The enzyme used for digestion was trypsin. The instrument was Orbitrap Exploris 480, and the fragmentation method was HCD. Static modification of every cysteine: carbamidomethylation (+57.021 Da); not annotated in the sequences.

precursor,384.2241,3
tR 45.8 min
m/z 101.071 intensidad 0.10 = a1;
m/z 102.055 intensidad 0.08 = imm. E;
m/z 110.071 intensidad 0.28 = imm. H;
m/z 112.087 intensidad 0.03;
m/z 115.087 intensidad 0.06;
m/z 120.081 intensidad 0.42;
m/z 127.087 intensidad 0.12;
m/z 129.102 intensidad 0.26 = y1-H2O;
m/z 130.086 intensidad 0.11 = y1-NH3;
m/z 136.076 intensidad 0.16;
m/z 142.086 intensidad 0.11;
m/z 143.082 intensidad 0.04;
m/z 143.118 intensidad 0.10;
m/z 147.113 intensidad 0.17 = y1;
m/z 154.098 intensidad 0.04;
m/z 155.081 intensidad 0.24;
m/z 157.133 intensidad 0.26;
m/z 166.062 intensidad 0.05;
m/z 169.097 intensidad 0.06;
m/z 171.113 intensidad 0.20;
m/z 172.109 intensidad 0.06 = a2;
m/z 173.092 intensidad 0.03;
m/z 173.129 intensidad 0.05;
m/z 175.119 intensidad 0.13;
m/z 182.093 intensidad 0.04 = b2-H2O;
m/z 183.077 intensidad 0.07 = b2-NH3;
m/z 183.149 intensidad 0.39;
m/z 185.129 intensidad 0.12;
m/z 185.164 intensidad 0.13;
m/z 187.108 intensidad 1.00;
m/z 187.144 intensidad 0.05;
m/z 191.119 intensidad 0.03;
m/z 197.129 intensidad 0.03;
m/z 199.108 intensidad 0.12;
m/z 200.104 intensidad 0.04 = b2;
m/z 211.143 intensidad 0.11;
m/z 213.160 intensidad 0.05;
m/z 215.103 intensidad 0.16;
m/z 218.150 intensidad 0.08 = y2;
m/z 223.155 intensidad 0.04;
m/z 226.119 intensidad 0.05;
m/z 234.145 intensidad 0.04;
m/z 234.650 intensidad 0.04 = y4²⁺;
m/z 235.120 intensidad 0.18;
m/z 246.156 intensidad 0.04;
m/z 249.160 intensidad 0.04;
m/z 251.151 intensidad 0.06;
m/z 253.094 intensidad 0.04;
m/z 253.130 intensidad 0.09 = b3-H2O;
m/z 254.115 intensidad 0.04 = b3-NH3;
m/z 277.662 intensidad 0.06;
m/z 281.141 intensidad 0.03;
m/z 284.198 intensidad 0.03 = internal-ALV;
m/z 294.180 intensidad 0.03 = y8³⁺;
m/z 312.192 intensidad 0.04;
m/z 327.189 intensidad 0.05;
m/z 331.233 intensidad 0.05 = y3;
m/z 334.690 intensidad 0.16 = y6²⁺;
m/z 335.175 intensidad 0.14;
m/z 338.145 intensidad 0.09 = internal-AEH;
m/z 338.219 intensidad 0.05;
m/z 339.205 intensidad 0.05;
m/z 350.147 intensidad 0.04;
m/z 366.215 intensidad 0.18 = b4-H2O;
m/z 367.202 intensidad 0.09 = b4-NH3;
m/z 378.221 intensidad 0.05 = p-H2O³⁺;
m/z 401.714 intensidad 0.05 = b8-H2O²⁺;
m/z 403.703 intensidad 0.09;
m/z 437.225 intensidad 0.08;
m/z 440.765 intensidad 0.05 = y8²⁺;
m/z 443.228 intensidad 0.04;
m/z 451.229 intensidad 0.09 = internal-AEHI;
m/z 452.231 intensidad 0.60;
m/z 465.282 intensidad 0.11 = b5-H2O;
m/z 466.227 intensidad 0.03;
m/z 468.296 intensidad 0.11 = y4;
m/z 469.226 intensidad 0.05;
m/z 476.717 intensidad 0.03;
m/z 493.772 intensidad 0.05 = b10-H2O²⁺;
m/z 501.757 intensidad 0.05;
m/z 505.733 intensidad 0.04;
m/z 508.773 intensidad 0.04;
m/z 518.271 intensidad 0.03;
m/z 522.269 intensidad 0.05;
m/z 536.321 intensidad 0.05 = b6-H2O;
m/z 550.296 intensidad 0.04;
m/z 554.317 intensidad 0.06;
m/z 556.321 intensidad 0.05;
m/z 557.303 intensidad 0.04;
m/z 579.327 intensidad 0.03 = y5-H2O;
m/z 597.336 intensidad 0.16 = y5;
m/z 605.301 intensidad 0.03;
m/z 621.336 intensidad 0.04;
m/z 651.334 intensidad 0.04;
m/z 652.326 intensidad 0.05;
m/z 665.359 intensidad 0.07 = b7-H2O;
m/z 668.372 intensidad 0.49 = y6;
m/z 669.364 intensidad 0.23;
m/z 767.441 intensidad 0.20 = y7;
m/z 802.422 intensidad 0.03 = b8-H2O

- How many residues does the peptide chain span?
  The peptide is 11 residues long.

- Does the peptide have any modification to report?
  Nope.

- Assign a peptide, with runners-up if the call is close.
  QAALVAEHIAK (confident, 99%)